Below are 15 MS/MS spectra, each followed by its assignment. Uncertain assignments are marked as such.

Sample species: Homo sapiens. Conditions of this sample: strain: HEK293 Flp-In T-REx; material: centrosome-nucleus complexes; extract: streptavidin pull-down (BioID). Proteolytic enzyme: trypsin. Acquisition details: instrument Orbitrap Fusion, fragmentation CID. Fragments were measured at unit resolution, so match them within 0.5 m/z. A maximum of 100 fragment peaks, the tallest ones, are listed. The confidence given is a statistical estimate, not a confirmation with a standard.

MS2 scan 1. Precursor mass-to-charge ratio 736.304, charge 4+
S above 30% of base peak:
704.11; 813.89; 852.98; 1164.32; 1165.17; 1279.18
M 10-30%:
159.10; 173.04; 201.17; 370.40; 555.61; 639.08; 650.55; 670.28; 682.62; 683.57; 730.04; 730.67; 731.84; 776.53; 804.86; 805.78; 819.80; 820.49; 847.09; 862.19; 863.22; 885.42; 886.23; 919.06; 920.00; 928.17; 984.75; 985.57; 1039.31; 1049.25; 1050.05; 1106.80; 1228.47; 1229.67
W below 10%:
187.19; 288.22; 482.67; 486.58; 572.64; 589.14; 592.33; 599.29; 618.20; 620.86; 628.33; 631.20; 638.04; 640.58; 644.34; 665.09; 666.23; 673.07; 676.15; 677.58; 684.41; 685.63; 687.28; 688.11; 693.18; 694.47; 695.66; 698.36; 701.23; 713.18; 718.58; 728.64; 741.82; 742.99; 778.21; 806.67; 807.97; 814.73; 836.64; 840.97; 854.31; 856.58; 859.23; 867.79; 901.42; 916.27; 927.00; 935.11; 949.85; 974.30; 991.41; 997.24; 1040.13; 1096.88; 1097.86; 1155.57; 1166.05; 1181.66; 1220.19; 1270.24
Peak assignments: no ion series assigned
Candidate sequences: no reliable match

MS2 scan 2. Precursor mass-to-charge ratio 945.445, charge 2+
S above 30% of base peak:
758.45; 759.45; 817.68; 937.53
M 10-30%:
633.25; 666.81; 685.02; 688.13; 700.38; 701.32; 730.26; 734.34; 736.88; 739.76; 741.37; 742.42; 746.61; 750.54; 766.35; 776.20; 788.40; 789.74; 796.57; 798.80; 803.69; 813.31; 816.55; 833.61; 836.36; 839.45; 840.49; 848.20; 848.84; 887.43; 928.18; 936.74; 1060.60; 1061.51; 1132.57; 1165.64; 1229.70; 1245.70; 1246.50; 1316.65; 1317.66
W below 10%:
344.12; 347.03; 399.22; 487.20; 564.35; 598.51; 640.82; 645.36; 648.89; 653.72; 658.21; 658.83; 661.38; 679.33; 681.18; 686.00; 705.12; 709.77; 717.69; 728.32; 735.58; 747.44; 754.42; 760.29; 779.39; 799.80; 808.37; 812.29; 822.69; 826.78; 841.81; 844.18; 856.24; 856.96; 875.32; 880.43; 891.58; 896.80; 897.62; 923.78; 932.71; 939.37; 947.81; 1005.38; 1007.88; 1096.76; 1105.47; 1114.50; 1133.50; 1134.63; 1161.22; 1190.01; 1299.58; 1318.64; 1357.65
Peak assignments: 347.03: b_3; 564.35: y_4; 645.36: b_7; 661.38: y_5; 741.37: b_8-H2O or y_6-NH3; 758.45: y_6; 936.74: precursor-H2O++; 1060.60: y_9; 1132.57: b_12; 1133.50: b_12 M+1; 1229.70: b_13; 1245.70: y_11; 1316.65: y_12; 1317.66: y_12 M+1
Candidate sequences:
1. MSQGAVANANSTPPPYER | near certain, 99%
Modifications: none; Monoisotopic mass: 1888.8738 Da

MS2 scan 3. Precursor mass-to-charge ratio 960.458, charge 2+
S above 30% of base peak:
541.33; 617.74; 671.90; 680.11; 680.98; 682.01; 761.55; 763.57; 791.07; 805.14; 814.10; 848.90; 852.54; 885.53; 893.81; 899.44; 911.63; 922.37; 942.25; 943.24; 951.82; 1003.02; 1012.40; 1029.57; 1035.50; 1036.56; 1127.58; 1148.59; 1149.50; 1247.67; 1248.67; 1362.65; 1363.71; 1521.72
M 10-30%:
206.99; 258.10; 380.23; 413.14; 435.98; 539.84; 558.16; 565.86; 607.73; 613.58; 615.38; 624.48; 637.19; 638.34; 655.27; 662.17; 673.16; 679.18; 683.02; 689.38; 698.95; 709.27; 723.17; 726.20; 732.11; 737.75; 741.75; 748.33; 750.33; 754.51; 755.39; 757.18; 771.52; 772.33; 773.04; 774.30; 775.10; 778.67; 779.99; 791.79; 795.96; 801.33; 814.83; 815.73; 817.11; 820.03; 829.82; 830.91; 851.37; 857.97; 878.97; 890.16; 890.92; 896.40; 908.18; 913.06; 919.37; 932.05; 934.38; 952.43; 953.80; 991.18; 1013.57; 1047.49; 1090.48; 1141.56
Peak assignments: 206.99: y_2; 558.16: y_5; 655.27: y_6-H2O or b_7-H2O; 682.01: b_14++; 763.57: b_15++; 772.33: y_7; 814.10: b_16++; 885.53: y_8; 934.38: b_10; 951.82: precursor-H2O++; 1035.50: b_11; 1148.59: b_12; 1149.50: b_12 M+1; 1247.67: y_12 or b_13; 1362.65: b_14; 1363.71: b_14 M+1
Candidate sequences:
1. KVTGTEGSSSTLVDYTSTS | near certain, 99%
Modifications: none; Monoisotopic mass: 1918.9007 Da

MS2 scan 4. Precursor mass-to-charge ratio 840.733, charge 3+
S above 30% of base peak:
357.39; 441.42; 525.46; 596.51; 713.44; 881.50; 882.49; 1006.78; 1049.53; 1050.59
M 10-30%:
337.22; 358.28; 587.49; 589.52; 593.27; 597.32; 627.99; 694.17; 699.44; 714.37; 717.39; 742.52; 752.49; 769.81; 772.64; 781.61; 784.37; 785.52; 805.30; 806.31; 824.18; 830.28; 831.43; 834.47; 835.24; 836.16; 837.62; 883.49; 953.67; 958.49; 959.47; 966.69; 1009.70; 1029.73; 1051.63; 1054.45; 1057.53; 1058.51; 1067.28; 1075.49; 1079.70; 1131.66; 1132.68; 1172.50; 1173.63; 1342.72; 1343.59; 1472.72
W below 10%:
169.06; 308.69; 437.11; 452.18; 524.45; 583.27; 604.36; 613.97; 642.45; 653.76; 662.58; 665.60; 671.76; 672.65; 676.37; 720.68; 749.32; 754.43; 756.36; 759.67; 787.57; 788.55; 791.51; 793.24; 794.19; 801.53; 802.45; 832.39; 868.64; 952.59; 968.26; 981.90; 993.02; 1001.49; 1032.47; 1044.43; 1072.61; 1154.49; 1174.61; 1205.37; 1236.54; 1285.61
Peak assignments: 308.69: y_6++; 357.39: y_7++; 441.42: y_9++; 525.46: y_11++; 671.76: b_14++; 713.44: y_7; 714.37: y_7 M+1; 717.39: b_8; 784.37: y_8; 785.52: y_8 M+1; 830.28: b_9; 881.50: y_9; 882.49: y_9 M+1; 952.59: y_10; 958.49: b_10; 966.69: y_20++; 1001.49: b_21++; 1049.53: y_11; 1050.59: y_11 M+1; 1057.53: b_11; 1072.61: b_23++; 1154.49: b_12-H2O; 1172.50: b_12; 1285.61: b_13; 1342.72: b_14
Candidate sequences:
1. AESDGEGALQVDLGEPAPAPPAADSR | near certain, 99%
Modifications: none; Monoisotopic mass: 2519.1776 Da

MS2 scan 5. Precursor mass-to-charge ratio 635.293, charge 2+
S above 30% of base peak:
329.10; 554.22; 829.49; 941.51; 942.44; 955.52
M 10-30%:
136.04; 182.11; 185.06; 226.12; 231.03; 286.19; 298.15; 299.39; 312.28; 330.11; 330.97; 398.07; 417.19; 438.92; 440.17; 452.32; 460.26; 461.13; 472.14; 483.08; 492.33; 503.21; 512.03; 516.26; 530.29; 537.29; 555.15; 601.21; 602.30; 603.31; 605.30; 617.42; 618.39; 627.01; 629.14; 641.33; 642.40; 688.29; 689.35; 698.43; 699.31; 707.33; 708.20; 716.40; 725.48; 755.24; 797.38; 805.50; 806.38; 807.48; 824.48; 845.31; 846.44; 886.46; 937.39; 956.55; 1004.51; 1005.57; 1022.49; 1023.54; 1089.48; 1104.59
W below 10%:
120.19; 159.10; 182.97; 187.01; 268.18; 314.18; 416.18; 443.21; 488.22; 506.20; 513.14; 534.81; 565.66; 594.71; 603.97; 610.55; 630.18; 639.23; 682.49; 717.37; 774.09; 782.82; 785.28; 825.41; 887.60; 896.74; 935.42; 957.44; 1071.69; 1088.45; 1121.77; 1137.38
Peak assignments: 120.19: imm. F; 136.04: imm. Y; 159.10: imm. W; 182.11: y_1; 268.18: b_2-H2O; 286.19: b_2; 329.10: y_2; 440.17: y_3-NH3; 488.22: a_4; 516.26: b_4; 537.29: y_4-NH3; 554.22: y_4; 555.15: y_4 M+1; 641.33: y_5; 698.43: b_6-H2O; 716.40: b_6; 717.37: b_6 M+1; 785.28: a_7; 941.51: b_8; 1088.45: b_9
Candidate sequences:
1. VWDDISPQFY | near certain, 99%
Modifications: none; Monoisotopic mass: 1268.5714 Da

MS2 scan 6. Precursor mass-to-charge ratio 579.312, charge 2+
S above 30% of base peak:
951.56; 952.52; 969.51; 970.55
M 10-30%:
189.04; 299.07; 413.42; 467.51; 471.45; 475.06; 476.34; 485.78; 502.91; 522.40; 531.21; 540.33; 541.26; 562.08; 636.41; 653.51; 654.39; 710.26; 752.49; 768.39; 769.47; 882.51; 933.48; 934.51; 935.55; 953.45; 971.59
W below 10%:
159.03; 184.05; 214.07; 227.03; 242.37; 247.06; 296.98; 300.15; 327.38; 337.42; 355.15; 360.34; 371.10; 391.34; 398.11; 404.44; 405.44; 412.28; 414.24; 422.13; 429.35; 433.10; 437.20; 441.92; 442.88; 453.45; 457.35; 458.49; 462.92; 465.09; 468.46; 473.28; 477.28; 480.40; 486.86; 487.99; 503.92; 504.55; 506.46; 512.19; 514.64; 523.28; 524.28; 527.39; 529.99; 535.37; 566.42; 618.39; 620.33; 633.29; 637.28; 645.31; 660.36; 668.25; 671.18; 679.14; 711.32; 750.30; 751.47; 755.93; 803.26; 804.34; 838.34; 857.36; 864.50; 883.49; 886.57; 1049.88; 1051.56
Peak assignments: 189.04: y_2; 214.07: a_2; 355.15: b_3; 412.28: b_4; 522.40: b_5-H2O; 540.33: b_5; 618.39: y_7; 636.41: b_6-NH3; 653.51: b_6; 751.47: b_7-NH3; 768.39: b_7; 864.50: b_9-H2O; 882.51: b_9; 951.56: b_10-H2O; 952.52: b_10-NH3; 953.45: b_10-NH3 M+1; 969.51: b_10; 1051.56: b_11-NH3
Candidate sequences:
1. QILGQLDGGSVA | near certain, 99%
Modifications: none; Monoisotopic mass: 1156.6088 Da

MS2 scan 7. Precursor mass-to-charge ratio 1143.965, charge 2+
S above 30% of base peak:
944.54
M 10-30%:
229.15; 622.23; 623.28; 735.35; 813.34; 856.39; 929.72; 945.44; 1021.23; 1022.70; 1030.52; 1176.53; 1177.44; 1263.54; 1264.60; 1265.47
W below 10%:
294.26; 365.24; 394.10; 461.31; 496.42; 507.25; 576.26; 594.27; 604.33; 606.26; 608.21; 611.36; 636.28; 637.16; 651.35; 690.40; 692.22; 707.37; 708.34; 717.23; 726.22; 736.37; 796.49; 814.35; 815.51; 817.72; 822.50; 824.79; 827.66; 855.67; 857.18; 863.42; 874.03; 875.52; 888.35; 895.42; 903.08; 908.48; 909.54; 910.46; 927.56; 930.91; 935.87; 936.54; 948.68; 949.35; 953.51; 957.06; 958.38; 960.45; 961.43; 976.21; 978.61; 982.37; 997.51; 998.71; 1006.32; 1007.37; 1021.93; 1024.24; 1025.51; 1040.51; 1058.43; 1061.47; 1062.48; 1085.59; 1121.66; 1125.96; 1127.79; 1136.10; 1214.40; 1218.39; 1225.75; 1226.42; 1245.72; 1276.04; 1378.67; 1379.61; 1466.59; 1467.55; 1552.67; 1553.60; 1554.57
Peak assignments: 229.15: b_2; 294.26: y_2; 365.24: y_3; 496.42: y_4; 507.25: b_4; 604.33: b_5-H2O; 611.36: y_5; 622.23: b_5; 623.28: b_5 M+1; 707.37: a_6; 717.23: b_6-H2O; 735.35: b_6; 736.37: b_6 M+1; 813.34: y_7; 814.35: y_7 M+1; 822.50: b_7; 948.68: y_17++; 960.45: y_8; 1006.32: b_9-H2O; 1061.47: y_9; 1062.48: y_9 M+1; 1176.53: y_10; 1177.44: y_10 M+1; 1226.42: b_11; 1263.54: y_11; 1264.60: y_11 M+1; 1378.67: y_12; 1552.67: y_14; 1553.60: y_14 M+1
Candidate sequences:
1. VEYDDISSDSDTFSDDMAFK | near certain, 99%
Modifications: none; Monoisotopic mass: 2285.9158 Da

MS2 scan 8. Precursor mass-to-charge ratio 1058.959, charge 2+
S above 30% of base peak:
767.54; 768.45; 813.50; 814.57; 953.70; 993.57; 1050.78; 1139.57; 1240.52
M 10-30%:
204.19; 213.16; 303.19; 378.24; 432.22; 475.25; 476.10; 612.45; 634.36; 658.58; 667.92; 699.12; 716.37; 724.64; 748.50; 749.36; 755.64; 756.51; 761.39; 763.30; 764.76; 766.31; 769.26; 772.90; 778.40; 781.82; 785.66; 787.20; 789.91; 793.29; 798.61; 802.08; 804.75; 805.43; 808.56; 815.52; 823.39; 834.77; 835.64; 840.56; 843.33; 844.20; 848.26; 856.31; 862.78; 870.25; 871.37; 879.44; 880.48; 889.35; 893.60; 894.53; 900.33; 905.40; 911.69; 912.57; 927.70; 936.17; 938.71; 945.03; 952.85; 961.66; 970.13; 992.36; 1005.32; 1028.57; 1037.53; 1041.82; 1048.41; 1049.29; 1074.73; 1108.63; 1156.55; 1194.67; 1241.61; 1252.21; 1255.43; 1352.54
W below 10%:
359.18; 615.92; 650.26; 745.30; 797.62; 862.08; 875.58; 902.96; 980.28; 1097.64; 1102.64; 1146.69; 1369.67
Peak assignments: 204.19: y_2; 213.16: b_2; 303.19: y_3; 432.22: y_4; 475.25: b_4; 634.36: y_6; 749.36: y_7 or b_6; 992.36: y_9; 993.57: y_17-H2O++; 1050.78: precursor-NH3++; 1139.57: y_10; 1240.52: y_11; 1241.61: y_11 M+1
Candidate sequences:
1. LVFDNC(cam)QTFNEDDSEVGK | near certain, 98%
Modifications: carbamidomethylation on C6; Monoisotopic mass: 2115.9055 Da

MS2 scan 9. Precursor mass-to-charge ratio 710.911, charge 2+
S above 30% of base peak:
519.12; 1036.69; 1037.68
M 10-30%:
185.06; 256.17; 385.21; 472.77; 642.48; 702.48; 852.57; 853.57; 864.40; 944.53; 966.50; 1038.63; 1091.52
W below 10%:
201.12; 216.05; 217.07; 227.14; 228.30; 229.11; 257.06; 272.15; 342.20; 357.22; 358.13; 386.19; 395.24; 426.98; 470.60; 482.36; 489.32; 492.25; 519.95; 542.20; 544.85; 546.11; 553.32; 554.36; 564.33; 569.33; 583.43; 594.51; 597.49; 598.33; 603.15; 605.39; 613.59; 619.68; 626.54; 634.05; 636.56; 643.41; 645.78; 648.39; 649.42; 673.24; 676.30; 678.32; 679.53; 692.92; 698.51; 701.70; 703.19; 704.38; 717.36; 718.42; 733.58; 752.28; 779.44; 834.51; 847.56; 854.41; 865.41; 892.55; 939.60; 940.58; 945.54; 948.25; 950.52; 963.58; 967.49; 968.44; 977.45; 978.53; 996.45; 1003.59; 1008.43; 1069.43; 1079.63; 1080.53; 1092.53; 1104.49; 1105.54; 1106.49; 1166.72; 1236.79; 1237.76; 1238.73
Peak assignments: 185.06: b_2; 256.17: b_3; 357.22: a_4; 385.21: b_4; 386.19: b_4 M+1; 426.98: y_8++; 482.36: b_5; 519.12: y_10++; 569.33: b_6; 642.48: y_6; 643.41: y_6 M+1; 648.39: b_7-H2O; 779.44: b_8; 834.51: y_8-H2O; 852.57: y_8; 853.57: y_8 M+1; 939.60: y_9; 1036.69: y_10; 1236.79: y_12; 1237.76: y_12 M+1
Candidate sequences:
1. LAAEPSPLPGSLIR | near certain, 99%
Modifications: none; Monoisotopic mass: 1419.8086 Da

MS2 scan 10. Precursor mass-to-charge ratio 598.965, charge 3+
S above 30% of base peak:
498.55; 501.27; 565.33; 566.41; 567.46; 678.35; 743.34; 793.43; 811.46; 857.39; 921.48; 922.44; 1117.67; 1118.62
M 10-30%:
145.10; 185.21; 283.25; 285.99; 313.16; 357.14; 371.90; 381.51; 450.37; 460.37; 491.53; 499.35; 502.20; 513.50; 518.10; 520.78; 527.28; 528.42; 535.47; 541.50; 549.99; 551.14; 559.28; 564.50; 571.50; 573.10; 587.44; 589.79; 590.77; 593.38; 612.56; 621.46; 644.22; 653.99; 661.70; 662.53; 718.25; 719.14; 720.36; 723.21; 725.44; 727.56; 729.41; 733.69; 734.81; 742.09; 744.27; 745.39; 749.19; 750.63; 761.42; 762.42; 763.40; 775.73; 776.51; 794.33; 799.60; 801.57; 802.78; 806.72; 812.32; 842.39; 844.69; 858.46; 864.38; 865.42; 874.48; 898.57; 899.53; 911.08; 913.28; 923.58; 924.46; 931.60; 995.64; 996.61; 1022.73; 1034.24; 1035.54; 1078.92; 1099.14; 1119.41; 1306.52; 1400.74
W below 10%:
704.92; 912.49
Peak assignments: 185.21: b_2; 518.10: y_10++; 559.28: b_12++; 565.33: y_5; 566.41: y_5 M+1; 567.46: y_11++; 678.35: y_6; 743.34: b_8-H2O; 744.27: b_8-H2O M+1; 761.42: b_8; 793.43: y_7; 794.33: y_7 M+1; 864.38: y_8; 865.42: y_8 M+1; 874.48: b_9; 921.48: y_9; 922.44: y_9 M+1; 931.60: b_10; 1117.67: b_12
Candidate sequences:
1. LASTN(deam)SSVLGADLPSSM(ox)K | very likely, 90%
Modifications: deamidation on N5 and oxidation on M17; Monoisotopic mass: 1793.8717 Da

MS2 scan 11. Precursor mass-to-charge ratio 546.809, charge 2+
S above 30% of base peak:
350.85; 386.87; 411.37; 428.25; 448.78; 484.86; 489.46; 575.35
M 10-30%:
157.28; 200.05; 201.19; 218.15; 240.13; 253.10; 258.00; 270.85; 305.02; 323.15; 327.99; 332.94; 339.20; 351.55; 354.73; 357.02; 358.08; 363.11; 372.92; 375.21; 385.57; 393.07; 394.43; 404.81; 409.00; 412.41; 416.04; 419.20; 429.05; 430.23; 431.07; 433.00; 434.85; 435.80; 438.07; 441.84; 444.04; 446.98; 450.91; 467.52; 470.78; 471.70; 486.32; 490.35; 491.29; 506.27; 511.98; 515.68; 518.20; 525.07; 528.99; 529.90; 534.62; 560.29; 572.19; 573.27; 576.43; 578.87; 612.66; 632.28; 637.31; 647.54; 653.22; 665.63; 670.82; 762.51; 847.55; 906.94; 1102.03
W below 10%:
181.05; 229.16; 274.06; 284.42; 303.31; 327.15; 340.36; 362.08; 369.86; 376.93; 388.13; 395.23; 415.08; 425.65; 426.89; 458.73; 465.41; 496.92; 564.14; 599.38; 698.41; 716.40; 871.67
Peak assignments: 200.05: y_2-H2O; 218.15: y_2; 240.13: b_3-H2O; 258.00: b_3; 428.25: y_4; 518.20: b_5; 575.35: y_5; 762.51: b_7
Candidate sequences:
1. GVTFLFPIQA | near certain, 99%
Modifications: none; Monoisotopic mass: 1091.6015 Da

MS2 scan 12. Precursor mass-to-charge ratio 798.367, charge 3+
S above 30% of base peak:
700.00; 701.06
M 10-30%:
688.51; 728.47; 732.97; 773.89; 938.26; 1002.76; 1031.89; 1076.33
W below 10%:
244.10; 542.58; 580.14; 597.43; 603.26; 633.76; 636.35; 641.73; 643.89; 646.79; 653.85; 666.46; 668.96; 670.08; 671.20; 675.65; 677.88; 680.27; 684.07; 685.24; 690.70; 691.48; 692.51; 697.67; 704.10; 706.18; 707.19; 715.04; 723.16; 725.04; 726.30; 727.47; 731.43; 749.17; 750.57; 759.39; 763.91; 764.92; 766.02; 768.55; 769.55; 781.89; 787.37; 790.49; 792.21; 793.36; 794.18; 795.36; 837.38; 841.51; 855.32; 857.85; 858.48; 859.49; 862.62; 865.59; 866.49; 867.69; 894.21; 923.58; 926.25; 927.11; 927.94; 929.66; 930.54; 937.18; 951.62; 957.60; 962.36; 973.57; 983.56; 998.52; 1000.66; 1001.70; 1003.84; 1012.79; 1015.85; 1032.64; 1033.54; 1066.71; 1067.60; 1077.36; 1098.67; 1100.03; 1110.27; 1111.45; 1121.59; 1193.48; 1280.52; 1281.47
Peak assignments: 542.58: y_5; 688.51: b_13-H2O++; 727.47: y_7; 732.97: b_14++; 793.36: y_15++; 929.66: y_9; 930.54: y_9 M+1; 1000.66: y_10
Candidate sequences:
1. SSSEESDSDREALAAMNAAQVKP | near certain, 99%
Modifications: none; Monoisotopic mass: 2392.0812 Da

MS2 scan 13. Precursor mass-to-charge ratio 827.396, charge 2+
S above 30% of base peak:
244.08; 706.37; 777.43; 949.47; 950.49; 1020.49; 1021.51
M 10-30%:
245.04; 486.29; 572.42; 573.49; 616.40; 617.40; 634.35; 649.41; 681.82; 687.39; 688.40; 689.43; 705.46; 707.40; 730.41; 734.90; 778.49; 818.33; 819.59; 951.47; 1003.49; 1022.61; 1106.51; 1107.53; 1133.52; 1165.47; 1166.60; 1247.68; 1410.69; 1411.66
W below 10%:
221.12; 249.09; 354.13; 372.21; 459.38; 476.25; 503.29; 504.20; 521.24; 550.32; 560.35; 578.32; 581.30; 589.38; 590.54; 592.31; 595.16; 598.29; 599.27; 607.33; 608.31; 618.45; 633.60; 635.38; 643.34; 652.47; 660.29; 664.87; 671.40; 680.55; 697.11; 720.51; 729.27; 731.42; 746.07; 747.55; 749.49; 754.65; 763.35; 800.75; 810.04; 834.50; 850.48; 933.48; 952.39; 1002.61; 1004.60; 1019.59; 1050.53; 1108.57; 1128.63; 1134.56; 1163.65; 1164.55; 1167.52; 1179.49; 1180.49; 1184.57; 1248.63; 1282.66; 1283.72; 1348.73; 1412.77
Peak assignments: 221.12: a_2; 244.08: y_2; 249.09: b_2; 354.13: y_3-H2O; 372.21: y_3; 503.29: b_5-H2O; 504.20: b_5-NH3; 521.24: b_5; 608.31: y_5; 616.40: b_6-H2O; 634.35: b_6; 635.38: b_6 M+1; 687.39: b_7-H2O; 705.46: b_7; 818.33: precursor-H2O++; 834.50: y_7-H2O; 949.47: y_8; 950.49: y_8 M+1; 1003.49: y_9-NH3; 1004.60: y_9-NH3 M+1; 1020.49: y_9; 1021.51: y_9 M+1; 1133.52: y_10; 1134.56: y_10 M+1; 1165.47: b_11-H2O; 1247.68: y_11; 1248.63: y_11 M+1; 1282.66: b_12; 1348.73: y_12; 1410.69: b_13; 1411.66: b_13 M+1
Candidate sequences:
1. FTGTNIAPDEHVQPQ | near certain, 99%
Modifications: none; Monoisotopic mass: 1652.7794 Da

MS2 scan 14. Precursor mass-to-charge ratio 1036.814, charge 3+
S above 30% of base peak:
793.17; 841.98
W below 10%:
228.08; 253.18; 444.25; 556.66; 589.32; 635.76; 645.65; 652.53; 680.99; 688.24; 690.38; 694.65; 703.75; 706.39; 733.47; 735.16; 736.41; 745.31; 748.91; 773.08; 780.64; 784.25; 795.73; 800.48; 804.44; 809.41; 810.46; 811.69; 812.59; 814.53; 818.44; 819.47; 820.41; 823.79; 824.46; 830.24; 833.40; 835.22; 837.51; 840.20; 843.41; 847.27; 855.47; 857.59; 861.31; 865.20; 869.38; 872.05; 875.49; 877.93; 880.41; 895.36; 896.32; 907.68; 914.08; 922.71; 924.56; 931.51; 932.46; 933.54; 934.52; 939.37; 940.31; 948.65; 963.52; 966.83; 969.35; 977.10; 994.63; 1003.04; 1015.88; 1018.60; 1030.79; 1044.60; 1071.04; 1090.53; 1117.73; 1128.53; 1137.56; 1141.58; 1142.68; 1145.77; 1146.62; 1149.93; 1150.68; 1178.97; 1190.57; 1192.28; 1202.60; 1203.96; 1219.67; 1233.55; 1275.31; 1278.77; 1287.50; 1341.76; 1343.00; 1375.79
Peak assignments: 253.18: y_2; 793.17: y_8-NH3; 810.46: y_8; 818.44: b_7; 819.47: b_7 M+1; 895.36: b_20-NH3++; 1190.57: y_11
Candidate sequences:
1. LQNYGELGPGTTGASSSGAGLHWGGPTQSSAY | very likely, 85%
Modifications: none; Monoisotopic mass: 3107.4221 Da

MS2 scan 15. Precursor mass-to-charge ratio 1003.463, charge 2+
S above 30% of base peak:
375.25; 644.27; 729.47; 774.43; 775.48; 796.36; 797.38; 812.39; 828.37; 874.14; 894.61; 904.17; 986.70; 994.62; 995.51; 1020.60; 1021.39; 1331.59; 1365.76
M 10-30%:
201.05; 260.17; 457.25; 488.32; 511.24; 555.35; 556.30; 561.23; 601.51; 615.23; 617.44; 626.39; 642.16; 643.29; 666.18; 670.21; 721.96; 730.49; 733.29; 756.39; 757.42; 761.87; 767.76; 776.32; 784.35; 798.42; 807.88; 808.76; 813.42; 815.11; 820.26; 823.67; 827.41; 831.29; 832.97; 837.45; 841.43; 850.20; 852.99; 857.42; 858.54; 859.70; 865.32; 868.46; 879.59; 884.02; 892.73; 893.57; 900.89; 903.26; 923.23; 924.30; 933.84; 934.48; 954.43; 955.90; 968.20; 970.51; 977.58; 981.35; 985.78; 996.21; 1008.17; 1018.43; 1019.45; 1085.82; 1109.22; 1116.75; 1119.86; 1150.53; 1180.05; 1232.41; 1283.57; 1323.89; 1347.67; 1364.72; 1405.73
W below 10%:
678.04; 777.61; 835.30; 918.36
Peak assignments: no ion series assigned
Candidate sequences: unidentified